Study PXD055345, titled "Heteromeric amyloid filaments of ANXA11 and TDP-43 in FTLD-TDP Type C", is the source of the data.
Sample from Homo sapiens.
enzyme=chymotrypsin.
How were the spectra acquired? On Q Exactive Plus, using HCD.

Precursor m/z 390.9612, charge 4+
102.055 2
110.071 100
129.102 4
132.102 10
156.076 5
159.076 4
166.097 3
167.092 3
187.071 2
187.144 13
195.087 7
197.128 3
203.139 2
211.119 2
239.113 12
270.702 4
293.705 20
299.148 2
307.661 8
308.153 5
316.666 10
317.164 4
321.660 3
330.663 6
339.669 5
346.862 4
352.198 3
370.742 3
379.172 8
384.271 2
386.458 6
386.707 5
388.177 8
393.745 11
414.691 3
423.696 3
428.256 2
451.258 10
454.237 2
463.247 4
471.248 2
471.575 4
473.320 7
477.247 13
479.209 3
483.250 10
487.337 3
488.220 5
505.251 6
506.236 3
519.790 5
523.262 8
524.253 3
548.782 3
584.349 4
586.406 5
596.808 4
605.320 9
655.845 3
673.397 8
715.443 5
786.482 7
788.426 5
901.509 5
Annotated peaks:
  132.102 y1+
  203.139 y2+
  487.337 y4+
  586.406 y5+
  293.705 y5++
  715.443 y6+
  786.482 y7+
  393.745 y7++
  901.509 y8+
  451.258 y8++
  519.790 y9++
  346.862 y9+++
  605.320 y11++
  239.113 b2+
  352.198 b3+
  523.262 b5+
  330.663 b6++
  388.177 b7++
  423.696 b8++
  488.220 b9++
  477.247 b13+++
  596.808 y11-NH3++
  505.251 b5-H2O+
  506.236 b5-NH3+
  321.660 b6-H2O++
  379.172 b7-H2O++
  414.691 b8-H2O++
  479.209 b9-H2O++
  211.119 a2+
  386.458 parent-H2O++++
  386.707 parent-NH3++++
  159.076 int(N(deam)A-CO)
  167.092 int(GH-CO)
  187.071 int(N(deam)A)
  195.087 int(GH)
  384.271 int(VRK)
  102.055 E immonium
  110.071 H immonium
Candidate: HTINGHN(deam)AEVRKAL
Assignment confidence: 99%
Calculated monoisotopic mass: 1559.8168 Da
Precursor error: -0.7 ppm